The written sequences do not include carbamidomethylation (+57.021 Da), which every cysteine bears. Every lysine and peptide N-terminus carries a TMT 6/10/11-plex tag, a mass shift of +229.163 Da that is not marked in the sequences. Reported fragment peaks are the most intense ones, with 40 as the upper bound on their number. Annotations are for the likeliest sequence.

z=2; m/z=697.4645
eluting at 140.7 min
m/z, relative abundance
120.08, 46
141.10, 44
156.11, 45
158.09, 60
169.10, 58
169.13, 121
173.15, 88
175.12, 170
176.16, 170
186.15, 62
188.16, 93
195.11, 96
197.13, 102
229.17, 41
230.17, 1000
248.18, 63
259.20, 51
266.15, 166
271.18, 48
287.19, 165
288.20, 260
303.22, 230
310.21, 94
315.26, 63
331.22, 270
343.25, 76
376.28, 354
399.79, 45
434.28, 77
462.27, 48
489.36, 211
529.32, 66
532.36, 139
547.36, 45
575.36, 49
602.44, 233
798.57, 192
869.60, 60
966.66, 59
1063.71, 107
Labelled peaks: [(230.17, "whole tag"), (266.15, "PPA internal"), (303.22, "a1"), (310.21, "PVL internal"), (331.22, "b1"), (376.28, "y1"), (399.79, "y5(2+)"), (462.27, "PPAPV internal"), (489.36, "y2"), (532.36, "y8(2+)"), (575.36, "PPAPVL internal"), (602.44, "y3"), (798.57, "y5"), (869.60, "y6"), (966.66, "y7"), (1063.71, "y8")]
Assignment: TPPAPVLLK
Match probability: 0.99
Could also be: none in contention
Modifications: only the fixed ones
Molecular formula: C61[13C]8H118N12[15N]2O15
Theoretical neutral mass: 1392.9110 Da
Precursor error: +2.5 ppm
Matched intensity: 61%
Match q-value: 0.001
Observed mass: 1392.914 Da
Stretches of unproven order: P5-V6

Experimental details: Peptides were produced with trypsin as the protease. How were the spectra acquired? On Q Exactive HF, using HCD.